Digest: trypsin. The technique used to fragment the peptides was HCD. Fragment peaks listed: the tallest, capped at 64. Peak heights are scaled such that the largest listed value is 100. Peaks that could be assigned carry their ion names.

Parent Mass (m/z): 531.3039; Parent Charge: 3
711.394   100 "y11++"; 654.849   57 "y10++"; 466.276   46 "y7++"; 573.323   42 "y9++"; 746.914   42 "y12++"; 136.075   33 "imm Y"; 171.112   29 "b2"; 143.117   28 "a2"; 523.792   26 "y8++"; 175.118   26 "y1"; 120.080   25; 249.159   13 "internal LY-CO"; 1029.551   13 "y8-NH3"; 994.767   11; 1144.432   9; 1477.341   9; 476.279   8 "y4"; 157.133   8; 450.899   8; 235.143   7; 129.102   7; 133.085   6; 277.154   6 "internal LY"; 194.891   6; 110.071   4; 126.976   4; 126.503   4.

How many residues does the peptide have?
13 residues in total.

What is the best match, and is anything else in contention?
VALYVDWIRSTLR (near certain, 99%)

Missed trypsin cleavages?
1: after R9.